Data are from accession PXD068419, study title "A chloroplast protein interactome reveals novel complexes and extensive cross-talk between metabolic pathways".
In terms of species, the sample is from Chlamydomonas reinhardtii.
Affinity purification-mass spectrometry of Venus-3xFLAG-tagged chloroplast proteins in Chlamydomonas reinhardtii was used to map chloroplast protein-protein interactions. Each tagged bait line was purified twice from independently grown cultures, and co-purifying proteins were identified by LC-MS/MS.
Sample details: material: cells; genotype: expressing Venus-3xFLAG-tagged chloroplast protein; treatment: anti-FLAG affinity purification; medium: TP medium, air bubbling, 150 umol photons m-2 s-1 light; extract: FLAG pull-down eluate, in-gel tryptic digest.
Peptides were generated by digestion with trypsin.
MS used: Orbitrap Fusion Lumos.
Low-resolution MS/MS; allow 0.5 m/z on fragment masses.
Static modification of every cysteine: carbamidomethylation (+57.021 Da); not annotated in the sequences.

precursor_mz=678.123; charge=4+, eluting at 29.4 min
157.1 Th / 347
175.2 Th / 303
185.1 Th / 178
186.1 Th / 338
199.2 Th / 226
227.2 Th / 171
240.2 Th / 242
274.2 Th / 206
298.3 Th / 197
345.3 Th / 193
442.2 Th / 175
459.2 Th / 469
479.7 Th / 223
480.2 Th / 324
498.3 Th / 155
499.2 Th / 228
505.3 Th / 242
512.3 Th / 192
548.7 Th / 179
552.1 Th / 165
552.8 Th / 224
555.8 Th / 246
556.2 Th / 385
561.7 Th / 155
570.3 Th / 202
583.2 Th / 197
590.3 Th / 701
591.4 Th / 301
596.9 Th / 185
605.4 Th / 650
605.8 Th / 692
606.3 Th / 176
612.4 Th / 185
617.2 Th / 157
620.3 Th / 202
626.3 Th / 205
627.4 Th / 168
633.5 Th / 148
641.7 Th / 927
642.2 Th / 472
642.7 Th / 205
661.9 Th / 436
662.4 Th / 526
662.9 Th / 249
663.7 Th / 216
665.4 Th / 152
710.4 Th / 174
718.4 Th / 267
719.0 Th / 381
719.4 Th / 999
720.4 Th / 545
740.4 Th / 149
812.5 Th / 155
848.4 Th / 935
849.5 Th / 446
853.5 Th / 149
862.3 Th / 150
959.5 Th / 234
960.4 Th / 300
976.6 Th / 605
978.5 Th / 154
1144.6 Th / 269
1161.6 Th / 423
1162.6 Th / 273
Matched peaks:
175.2 → y1 +R
274.2 → y2 +V
345.3 → y3 +A
459.2 → y4 +N
590.3 → y5 +M
719.4 → y6 +E
848.4 → y7 +E
976.6 → y8 +Q
552.8 → y9^2 +Q
1161.6 → y10 +G
186.1 → b3^2 +IKE
740.4 → b6 +KQI
605.4 → b11^2
662.4 → b12^2 +I
718.4 → b13^2 +I
157.1 → y1-H2O
959.5 → y8-NH3
1144.6 → y10-NH3
591.4 → y5 iso1
720.4 → y6 iso1
849.5 → y7 iso1
1162.6 → y10 iso1
Best hit: IKEKQIANNVAIIIGQQEEMNAVR (prob. 99%)
Elemental formula: C116H201N35O37S; Intensity explained: 48%; Bond coverage: 15 of 23; Stretches of unproven order: I1-E3, K4-I6, A7-A11